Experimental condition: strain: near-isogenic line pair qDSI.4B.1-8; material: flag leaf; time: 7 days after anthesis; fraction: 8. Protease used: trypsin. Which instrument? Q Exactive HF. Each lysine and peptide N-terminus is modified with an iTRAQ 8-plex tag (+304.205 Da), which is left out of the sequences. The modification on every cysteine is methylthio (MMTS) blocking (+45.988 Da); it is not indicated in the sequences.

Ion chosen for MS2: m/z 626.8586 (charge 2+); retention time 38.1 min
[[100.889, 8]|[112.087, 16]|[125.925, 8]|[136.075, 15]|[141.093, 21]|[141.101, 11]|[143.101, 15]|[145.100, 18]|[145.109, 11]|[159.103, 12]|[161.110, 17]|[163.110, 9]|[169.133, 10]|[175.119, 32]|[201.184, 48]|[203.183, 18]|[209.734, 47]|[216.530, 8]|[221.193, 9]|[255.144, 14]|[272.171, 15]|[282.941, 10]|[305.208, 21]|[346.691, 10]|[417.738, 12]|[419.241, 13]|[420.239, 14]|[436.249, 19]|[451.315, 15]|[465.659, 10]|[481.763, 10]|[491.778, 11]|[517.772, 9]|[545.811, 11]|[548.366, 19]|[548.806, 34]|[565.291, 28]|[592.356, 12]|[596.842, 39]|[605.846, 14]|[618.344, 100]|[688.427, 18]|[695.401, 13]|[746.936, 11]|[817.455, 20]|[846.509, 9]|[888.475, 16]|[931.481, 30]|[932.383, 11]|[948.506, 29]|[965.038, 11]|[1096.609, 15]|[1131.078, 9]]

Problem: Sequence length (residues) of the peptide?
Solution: 7 amino acid residues.

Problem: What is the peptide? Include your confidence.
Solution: MELRFPR - 95%

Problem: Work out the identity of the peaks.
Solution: 618.344 -> precursor-NH3²⁺, 175.119 -> y1, 565.291 -> b2, 305.208 -> cleaved tag, 817.455 -> y6, 436.249 -> b1, 688.427 -> y5, 112.087 -> Imm-R-NH3, 272.171 -> y2, 255.144 -> y2-NH3, 419.241 -> y3, 417.738 -> b4²⁺

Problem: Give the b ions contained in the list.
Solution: b1, b2 and b4.

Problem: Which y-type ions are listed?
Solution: y1, y2, y3, y5 and y6.